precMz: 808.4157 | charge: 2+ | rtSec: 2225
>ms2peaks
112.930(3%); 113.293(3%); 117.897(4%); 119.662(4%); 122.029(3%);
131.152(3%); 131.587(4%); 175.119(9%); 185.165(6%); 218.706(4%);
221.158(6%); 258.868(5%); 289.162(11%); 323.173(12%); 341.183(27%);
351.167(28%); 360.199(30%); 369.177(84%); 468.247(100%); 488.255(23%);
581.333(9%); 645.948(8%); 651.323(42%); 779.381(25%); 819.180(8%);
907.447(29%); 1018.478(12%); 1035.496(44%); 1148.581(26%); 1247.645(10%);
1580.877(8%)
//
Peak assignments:
468.247 b5+
369.177 b4+
1035.496 y8+
651.323 y5+
360.199 y3+
907.447 y7+
351.167 b4-H2O+
341.183 a4+
1148.581 y9+
779.381 y6+
488.255 y4+
1018.478 y8-NH3+
289.162 y2+
1247.645 y10+
175.119 y1+
581.333 b6+
First choice: (-17.03)-QASVVIQQQYQANR
Probability: 99%
Mods: cyclisation to pyroglutamate on the N-terminus
Calculated monoisotopic mass: 1614.8114 Da
Precursor error: +3.4 ppm
Organism: Homo sapiens
Precursor neutral mass: 1614.817 Da

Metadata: Sample source (organism): Homo sapiens. Proteolytic enzyme: trypsin. Fragmented by HCD.